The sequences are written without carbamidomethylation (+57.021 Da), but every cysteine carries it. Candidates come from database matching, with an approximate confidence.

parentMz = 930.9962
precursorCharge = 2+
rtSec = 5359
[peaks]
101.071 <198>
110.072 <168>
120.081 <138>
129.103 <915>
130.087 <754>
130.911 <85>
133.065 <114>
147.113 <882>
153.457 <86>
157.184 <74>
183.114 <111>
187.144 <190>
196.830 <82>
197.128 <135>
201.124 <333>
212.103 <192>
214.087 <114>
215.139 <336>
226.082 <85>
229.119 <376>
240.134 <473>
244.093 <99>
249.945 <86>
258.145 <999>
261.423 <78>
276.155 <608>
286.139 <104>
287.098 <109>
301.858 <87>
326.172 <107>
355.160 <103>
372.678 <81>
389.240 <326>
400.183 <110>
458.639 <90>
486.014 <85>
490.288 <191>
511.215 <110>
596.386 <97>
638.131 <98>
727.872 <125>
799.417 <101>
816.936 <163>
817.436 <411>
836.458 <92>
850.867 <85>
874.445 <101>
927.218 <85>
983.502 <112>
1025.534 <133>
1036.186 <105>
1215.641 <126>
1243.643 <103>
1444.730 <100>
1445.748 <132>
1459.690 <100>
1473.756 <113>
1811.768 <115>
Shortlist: {"LDGNQDLIRFAQTLEK": "secure"}
Modified residues: none; Elemental formula: C81H133N23O27; Calculated mass: 1859.9741 Da; Share of listed intensity explained: 66%; Source protein: Isocitrate dehydrogenase [NADP], mitochondrial (Idh2, P54071); Neutral mass: 1859.978 Da
Fragment ions:
- immonium Q, 101.07
- immonium F, 120.08
- y1-H2O, 129.10
- y1-NH3, 130.09
- y1, 147.11
- int TL-CO, 187.14
- int TL-H2O, 197.13
- a2, 201.12
- int TL, 215.14
- b2, 229.12
- int QD, 244.09
- a3, 258.15
- y2, 276.16
- b3, 286.14
- int DGN, 287.10
- y3, 389.24
- b4, 400.18
- y4, 490.29
- b5-NH3, 511.22
- b13-H2O++, 727.87
- y14++, 816.94
- y7, 836.46
- y15++, 874.45
- b9, 1025.53
- a11, 1215.64
- b11, 1243.64

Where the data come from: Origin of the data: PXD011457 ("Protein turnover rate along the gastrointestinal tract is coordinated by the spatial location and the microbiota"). In terms of species, the sample is from Mus musculus. The sample: fraction: SAX fraction pH 3. Digested with trypsin. Peptide fragmentation: HCD.